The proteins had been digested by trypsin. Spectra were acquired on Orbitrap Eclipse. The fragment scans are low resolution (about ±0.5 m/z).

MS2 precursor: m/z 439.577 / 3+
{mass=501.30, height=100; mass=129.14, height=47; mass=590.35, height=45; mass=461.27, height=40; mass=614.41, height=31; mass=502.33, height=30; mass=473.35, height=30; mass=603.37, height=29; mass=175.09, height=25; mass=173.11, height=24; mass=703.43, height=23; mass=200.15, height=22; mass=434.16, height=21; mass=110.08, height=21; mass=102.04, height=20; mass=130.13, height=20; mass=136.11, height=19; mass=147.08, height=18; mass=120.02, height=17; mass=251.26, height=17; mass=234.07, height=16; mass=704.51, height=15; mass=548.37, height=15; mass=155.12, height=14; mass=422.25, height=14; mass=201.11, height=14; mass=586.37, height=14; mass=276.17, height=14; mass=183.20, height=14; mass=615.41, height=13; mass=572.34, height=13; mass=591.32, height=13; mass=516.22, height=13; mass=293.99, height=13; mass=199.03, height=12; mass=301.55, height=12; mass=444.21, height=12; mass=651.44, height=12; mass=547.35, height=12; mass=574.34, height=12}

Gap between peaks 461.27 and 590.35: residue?
The step is 129.08; glutamate (E) has residue mass 129.04 and matches it.

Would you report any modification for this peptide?
Nope.

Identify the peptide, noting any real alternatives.
SRQEILESNLK, probability 99%

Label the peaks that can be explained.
{"501.30": "b4", "129.14": "y1-H2O", "590.35": "y5", "461.27": "y4", "614.41": "b5", "502.33": "b4 iso1", "473.35": "y8^2", "703.43": "y6", "147.08": "y1", "251.26": "b4^2", "572.34": "y5-H2O", "591.32": "y5 iso1"}

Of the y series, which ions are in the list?
y1, y4, y5, y6 and y8.

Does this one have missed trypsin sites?
1 missed: after R2.

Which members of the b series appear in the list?
b4 and b5.